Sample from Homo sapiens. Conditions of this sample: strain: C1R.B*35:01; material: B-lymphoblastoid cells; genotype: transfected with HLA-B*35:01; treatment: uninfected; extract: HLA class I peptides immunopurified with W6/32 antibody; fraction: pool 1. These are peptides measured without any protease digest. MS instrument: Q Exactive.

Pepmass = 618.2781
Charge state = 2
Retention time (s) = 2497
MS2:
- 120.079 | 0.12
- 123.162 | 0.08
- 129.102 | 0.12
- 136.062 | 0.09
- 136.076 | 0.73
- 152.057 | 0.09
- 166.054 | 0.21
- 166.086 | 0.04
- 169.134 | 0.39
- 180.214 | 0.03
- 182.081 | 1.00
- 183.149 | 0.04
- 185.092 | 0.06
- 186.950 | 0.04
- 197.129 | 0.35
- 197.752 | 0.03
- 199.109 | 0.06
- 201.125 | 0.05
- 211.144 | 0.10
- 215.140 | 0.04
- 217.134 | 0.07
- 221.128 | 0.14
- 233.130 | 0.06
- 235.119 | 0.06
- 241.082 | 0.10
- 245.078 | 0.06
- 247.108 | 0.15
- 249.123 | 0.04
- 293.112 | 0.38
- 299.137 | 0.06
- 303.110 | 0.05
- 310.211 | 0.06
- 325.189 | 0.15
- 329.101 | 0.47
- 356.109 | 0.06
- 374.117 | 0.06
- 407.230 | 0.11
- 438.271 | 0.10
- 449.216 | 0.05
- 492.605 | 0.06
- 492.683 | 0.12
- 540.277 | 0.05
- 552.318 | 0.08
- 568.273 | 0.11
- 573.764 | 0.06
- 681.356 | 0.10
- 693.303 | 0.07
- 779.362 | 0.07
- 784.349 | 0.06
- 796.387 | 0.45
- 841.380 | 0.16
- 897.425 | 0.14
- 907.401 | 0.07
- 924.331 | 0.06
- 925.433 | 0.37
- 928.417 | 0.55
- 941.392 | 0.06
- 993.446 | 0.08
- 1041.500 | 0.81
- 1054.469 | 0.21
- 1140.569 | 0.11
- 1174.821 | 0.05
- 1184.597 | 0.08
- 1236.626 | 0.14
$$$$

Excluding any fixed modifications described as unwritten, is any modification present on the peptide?
No reportable modification.

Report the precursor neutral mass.
1234.542 Da, obtained as 2 × (m/z − 1.00728).

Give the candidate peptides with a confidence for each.
1) LPVQNEDEEY [firm]

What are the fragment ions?
136.076 is immonium Y, 182.081 is y1+, 183.149 is a2+, 211.144 is b2+, 293.112 is y2-H2O+, 310.211 is b3+, 325.189 is PVQ internal, 356.109 is EDE-H2O internal, 374.117 is EDE internal, 438.271 is b4+, 552.318 is b5+, 568.273 is PVQNE internal, 681.356 is b6+, 779.362 is b7-NH3+, 796.387 is b7+, 897.425 is a8+, 925.433 is b8+, 1054.469 is b9+

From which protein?
Centrosomal protein of 152 kDa (CEP152, O94986), residues 10 to 19.